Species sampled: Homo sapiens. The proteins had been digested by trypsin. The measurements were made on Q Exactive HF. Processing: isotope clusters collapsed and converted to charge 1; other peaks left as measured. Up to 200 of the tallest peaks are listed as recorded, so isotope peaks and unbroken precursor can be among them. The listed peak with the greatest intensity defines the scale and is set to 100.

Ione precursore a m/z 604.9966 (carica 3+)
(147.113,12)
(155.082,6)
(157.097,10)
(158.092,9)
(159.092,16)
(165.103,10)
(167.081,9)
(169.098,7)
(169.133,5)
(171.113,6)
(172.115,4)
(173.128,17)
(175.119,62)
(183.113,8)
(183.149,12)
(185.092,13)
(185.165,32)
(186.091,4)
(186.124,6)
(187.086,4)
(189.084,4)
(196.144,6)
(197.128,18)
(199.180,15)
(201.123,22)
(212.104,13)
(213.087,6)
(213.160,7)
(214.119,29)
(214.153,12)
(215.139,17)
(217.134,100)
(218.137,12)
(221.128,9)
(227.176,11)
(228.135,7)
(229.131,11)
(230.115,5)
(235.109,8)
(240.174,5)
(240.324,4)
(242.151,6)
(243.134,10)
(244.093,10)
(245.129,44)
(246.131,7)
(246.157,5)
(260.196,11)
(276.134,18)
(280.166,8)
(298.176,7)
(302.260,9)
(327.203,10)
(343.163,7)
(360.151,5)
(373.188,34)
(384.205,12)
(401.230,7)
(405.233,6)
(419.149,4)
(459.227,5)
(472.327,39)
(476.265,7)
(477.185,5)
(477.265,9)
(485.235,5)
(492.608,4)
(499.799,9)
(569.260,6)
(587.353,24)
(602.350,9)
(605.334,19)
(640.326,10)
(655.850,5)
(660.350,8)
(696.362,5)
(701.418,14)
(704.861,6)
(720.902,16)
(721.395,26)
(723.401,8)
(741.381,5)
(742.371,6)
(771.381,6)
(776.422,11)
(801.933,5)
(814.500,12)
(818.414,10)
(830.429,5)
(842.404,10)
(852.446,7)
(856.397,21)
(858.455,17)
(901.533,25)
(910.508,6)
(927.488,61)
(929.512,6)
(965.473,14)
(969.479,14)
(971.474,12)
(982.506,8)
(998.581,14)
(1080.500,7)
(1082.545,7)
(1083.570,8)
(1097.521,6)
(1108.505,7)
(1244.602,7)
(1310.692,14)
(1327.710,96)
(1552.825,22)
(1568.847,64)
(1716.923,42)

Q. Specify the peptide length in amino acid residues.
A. It has 15 residues.

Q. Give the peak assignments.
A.
175.119 → y1
246.157 → y2
472.327 → y4
587.353 → y5
830.429 → y7
927.488 → y8
1083.570 → y9
1327.710 → y11
720.902 → y12²⁺
1568.847 → y13
858.455 → y14²⁺
245.129 → b2
373.188 → b3
158.092 → y1-NH3
229.131 → y2-NH3
1310.692 → y11-NH3
655.850 → y11-NH3²⁺
776.422 → y13-NH3²⁺
217.134 → a2
199.180 → int LL-CO
214.153 → int QL-CO
227.176 → int LL
242.151 → int QL
244.093 → int QD
276.134 → int FQ
401.230 → int PFR
569.260 → int PQDDL
218.137 → a2 iso1
246.131 → b2 iso1

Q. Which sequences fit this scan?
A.
1. PFQLPFRPQDDLLAR [0.99]